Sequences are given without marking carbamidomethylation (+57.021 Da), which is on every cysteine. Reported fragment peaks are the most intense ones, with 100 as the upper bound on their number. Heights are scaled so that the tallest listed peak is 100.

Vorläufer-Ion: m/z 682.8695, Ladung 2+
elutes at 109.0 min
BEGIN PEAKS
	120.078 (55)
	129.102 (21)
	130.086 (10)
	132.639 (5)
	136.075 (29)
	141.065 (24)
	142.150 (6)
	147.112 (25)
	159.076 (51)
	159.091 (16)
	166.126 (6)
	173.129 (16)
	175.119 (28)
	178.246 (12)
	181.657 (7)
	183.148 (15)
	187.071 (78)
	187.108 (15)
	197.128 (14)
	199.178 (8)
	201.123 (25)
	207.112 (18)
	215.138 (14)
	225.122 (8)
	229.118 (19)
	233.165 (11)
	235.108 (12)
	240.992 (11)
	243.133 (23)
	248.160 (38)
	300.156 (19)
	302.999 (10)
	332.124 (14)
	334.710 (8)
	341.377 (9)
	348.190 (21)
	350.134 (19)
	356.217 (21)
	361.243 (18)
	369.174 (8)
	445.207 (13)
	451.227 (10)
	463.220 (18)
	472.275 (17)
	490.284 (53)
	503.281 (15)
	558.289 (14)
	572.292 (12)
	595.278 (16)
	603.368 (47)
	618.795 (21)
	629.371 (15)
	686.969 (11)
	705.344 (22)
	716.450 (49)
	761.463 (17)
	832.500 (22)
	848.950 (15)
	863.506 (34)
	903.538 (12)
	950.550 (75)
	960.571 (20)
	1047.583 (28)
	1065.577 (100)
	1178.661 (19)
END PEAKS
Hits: none found
Neutral mass: 1363.724 Da

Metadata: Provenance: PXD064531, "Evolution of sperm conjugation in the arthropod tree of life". Sample conditions: organism: Lepyronia quadrangularis; material: spermatostyles (pooled from several males); extract: SDS-PAGE gel slice, in-gel tryptic digest; fraction: gel slice 2. Proteins were proteolysed with trypsin. What were the spectra measured on? Orbitrap Fusion Lumos.